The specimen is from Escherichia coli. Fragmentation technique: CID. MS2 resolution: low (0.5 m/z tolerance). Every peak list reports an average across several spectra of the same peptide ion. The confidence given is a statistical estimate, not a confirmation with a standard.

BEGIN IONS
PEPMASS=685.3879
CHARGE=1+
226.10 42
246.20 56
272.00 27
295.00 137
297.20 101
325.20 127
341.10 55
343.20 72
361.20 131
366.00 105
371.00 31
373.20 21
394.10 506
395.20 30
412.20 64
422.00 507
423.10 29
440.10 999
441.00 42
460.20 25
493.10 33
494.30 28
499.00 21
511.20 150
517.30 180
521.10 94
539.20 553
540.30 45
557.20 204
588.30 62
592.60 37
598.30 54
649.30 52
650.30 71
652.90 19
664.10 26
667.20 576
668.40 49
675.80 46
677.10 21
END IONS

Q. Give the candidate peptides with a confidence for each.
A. PAGVDVK
Confidence: 0.99

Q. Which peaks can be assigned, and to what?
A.
361.20  y3+
517.30  y5+
325.20  b4+
440.10  b5+
539.20  b6+
297.20  a4+
511.20  a6+
441.00  b5+ M+1
540.30  b6+ M+1

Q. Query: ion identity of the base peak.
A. The peak at m/z 440.10 is the ion b5+, which here means the first 5 residues (PAGVD), charge 1+.

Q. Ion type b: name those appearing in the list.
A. b4, b5 and b6.

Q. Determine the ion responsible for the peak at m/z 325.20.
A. The peak at m/z 325.20 comes from b4+, that is, the first 4 residues (PAGV), charge 1+.

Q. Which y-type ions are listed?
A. y3 and y5.